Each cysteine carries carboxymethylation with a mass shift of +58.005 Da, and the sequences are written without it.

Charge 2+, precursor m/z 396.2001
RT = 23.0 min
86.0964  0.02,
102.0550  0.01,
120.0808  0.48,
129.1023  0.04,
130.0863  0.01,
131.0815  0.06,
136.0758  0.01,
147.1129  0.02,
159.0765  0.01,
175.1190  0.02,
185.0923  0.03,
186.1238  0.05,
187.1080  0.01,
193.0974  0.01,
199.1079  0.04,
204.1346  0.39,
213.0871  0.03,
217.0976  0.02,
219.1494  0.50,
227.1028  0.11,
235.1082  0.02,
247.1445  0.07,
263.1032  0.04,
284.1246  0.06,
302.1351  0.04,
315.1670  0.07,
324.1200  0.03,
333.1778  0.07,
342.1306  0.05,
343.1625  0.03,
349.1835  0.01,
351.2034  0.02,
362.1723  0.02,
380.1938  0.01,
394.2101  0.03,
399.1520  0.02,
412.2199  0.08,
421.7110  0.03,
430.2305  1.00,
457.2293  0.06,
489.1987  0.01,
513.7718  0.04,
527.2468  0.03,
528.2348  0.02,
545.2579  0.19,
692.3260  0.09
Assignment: VFDPEGK
P(correct): 0.99
Calculated monoisotopic mass: 790.3861 Da; Precursor error: -0.6 ppm; Bond coverage: 6 of 6; Measured neutral mass: 790.386 Da; Stretches of unproven order: none
Annotation: 102.0550 imm. E, 120.0808 imm. F, 129.1023 y1-H2O, 130.0863 y1-NH3, 147.1129 y1, 185.0923 DP-CO internal, 186.1238 y2-H2O, 187.1080 y2-NH3, 199.1079 PE-CO internal, 204.1346 y2, 213.0871 DP internal, 219.1494 a2, 227.1028 PE internal, 235.1082 FD-CO internal, 247.1445 b2, 263.1032 FD internal, 284.1246 PEG internal, 315.1670 y3-H2O, 324.1200 DPE-H2O internal, 333.1778 y3, 342.1306 DPE internal, 362.1723 b3, 399.1520 DPEG internal, 412.2199 y4-H2O, 430.2305 y4, 489.1987 FDPE internal, 527.2468 y5-H2O, 528.2348 y5-NH3, 545.2579 y5, 692.3260 y6

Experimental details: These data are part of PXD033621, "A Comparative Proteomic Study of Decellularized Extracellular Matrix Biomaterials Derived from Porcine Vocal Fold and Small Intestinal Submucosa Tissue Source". Organism of origin: Sus scrofa. Conditions of this sample: material: vocal fold; treatment: decellularized. Peptides were generated by digestion with trypsin. Mass spectrometer used: Orbitrap Fusion.